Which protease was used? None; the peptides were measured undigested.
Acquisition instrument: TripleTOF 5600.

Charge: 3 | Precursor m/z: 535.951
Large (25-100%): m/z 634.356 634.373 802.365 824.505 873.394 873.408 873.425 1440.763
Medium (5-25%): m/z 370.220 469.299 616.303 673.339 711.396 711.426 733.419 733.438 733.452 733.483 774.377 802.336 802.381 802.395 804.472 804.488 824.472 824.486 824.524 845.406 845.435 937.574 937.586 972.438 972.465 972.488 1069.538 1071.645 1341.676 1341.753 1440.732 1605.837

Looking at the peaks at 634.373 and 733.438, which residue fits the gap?
Difference 99.065, in line with valine (V) (residue mass 99.068).

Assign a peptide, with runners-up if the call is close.
DSRVSAGEAVVNRVF
Confidence: 99%

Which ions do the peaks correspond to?
634.373,y(5)
733.438,y(6)
804.472,y(7)
616.303,b(6)
673.339,b(7)
802.365,b(8)
873.408,b(9)
972.465,b(10)
1341.676,b(13)
1440.763,b(14)
774.377,a(8)
845.406,a(9)
1605.837,precursor
370.220,internal VNR

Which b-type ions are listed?
b6, b7, b8, b9, b10, b13 and b14.

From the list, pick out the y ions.
y5, y6 and y7.

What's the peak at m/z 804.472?
m/z 804.472 is y(7): the last 7 residues (AVVNRVF), charge 1+.